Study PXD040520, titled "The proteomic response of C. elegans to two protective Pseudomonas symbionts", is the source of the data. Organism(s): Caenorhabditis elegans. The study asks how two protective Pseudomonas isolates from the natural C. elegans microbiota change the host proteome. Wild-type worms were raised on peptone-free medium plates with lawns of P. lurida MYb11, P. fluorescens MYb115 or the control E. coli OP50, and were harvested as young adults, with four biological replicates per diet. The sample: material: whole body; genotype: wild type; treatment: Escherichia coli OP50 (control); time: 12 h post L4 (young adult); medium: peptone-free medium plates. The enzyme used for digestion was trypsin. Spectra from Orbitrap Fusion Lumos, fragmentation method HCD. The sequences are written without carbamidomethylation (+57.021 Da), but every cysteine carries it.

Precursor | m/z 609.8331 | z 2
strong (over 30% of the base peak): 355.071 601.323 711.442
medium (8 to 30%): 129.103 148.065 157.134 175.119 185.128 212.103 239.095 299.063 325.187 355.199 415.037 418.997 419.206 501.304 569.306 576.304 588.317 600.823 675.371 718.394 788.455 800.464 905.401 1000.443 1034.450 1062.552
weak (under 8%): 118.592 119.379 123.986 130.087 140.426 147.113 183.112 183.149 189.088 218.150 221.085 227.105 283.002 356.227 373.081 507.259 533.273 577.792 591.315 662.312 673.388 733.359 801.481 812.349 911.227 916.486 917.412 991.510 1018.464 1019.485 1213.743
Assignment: RFDSIVPTAGR (fairly high)
Modifications: none
Precursor mass error: -0.0 ppm
Share of listed intensity explained: 21%
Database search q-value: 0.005
Protein: ATP-dependent 6-phosphofructokinase 1 (pfk-1.1, Q9TZL8)
Fragment annotation: 175.119 -> y1; 419.206 -> b3; 600.823 -> precursor-H2O^2; 601.323 -> precursor-NH3^2; 718.394 -> b6; 800.464 -> y8; 916.486 -> b8; 1062.552 -> y10